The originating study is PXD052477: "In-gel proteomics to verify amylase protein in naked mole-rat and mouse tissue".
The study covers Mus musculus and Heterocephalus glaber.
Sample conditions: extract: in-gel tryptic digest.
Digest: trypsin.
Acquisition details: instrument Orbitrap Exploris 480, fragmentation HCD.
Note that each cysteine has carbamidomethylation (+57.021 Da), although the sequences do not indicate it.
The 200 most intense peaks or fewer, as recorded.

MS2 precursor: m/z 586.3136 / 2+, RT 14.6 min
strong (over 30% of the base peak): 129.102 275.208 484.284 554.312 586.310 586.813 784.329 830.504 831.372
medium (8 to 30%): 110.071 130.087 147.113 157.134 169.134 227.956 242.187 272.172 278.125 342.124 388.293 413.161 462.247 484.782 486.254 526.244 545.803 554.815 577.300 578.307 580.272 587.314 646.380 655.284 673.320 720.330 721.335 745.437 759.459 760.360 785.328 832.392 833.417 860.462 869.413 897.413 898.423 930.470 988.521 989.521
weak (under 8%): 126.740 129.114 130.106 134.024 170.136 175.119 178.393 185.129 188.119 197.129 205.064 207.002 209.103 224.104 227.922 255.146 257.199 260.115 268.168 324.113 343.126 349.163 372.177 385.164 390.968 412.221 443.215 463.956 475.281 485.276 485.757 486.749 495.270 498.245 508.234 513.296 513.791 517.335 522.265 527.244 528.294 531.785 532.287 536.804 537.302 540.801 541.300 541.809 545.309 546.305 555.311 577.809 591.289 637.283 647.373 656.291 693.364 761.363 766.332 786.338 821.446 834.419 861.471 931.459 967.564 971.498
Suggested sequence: M[+15.9949]GHALEEIKK
Probability correct: 0.99
Other candidates: none in contention
Elemental formula: C50H86N14O16S
Monoisotopic mass: 1170.6067 Da
Share of listed intensity explained: 63%
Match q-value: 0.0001
Labelled peaks:
ion	m/z
y1+	147.113
y2+	275.208
y3+	388.293
y4+	517.335
y5+	646.380
y6+	759.459
y7+	830.504
y8+	967.564
y8++	484.284
b2+	205.064
b3+	342.124
b4+	413.161
b5+	526.244
b6+	655.284
b7+	784.329
b8+	897.413
y1-H2O+	129.102
y1-NH3+	130.087
y2-H2O+	257.199
y8-H2O++	475.281
b3-CH4SO+	278.125
b3-H2O+	324.113
b4-CH4SO+	349.163
b5-CH4SO+	462.247
b5-H2O+	508.234
b6-CH4SO+	591.289
b6-H2O+	637.283
b7-CH4SO+	720.330
b8-CH4SO+	833.417
a4+	385.164
p-CH4SO++	554.312
p-H2O++	577.300
p++	586.310
internal-LEE	372.177
internal-ALEE	443.215
imm. H	110.071
y1-H2O+ 13C	130.106
b3+ 13C	343.126
y8++ 13C	484.782
b5+ 13C	527.244
p-CH4SO++ 13C	554.815
p++ 13C	586.813
p++ 13C2	587.314
b6+ 13C	656.291
b7-CH4SO+ 13C	721.335
b7+ 13C	785.328
b7+ 13C2	786.338
b8-CH4SO+ 13C	834.419
b8+ 13C	898.423